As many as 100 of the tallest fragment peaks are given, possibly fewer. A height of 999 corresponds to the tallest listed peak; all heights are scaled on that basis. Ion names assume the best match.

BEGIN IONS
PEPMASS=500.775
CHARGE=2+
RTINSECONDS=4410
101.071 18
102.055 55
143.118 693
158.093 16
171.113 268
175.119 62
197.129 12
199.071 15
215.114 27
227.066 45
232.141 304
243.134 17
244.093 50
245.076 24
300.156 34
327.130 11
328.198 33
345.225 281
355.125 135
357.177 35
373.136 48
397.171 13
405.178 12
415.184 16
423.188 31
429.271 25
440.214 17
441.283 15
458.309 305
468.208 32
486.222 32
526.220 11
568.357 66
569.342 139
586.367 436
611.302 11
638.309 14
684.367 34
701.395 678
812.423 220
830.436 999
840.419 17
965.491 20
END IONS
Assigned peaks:
175.12	y1 +R
232.14	y2 +G
345.23	y3 +L
458.31	y4 +L
586.37	y5 +Q
701.40	y6 +D
830.44	y7 +E
171.11	b2 +GL
300.16	b3 +E
415.18	b4 +D
158.09	y1-NH3
215.11	y2-NH3
328.20	y3-NH3
441.28	y4-NH3
569.34	y5-NH3
684.37	y6-NH3
812.42	y7-H2O
397.17	b4-H2O
526.22	b5-NH3
638.31	b6-H2O
143.12	a2
227.07	internal-ED-H2O
243.13	internal-LE
244.09	internal-DQ
245.08	internal-ED
355.13	internal-EDQ-H2O
357.18	internal-DQL
373.14	internal-EDQ
486.22	internal-LEDQ
101.07	immonium Q
102.06	immonium E
Candidate: GLEDQLLGR
Confidence in the match: almost certain, 99%
Close rivals: n/a
Monoisotopic mass: 999.5349 Da
Share of listed intensity explained: 95%
Cleavages seen: 7 of 8
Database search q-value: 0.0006
Residues whose order the peaks leave open: G1-L2

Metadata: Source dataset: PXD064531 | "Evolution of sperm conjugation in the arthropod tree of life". Conditions of this sample: organism: Lepyronia quadrangularis; material: spermatostyles (pooled from several males); extract: SDS-PAGE gel slice, in-gel tryptic digest; fraction: gel slice 1. Digestion enzyme: trypsin. Measurements were performed with Orbitrap Fusion Lumos as the instrument.